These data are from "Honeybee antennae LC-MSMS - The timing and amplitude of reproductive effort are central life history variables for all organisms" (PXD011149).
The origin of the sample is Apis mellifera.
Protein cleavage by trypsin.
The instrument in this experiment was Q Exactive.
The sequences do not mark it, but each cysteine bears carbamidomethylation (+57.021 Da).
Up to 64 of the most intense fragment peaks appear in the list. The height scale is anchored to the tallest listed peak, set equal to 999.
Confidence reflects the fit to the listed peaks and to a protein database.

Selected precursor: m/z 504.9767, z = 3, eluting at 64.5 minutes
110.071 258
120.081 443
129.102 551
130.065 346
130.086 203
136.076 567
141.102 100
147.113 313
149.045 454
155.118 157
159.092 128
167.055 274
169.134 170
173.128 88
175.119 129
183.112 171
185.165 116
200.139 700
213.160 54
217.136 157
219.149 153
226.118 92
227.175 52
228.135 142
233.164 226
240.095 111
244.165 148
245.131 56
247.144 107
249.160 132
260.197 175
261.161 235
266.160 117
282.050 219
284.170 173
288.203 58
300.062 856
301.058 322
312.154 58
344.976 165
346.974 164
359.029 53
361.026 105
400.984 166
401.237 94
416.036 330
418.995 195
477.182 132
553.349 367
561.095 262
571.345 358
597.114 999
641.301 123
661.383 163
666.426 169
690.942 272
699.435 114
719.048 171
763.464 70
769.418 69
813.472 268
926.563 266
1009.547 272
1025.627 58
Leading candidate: NILFVINKPDVLK
Estimated probability: 99%
Modifications: none | Formula: C72H121N17O18 | Calculated monoisotopic mass: 1511.9076 Da | Precursor mass error: +0.5 ppm | Backbone bonds with an ion: 8 of 12 | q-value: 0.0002 | Protein: Nascent polypeptide-associated complex subunit alpha isoform X1 (551157, A0A7M7IKX1) | Measured neutral mass: 1511.908 Da
Ions assigned: a2 200.139 | y1-H2O 129.102 | imm F 120.081 | y5 571.345 | y1 147.113 | y12-H2O++ 690.942 | y7 813.472 | y8 926.563 | y1-NH3 130.086 | y2 260.197 | b2 228.135 | y6 699.435 | y9 1025.627 | int PDV 312.154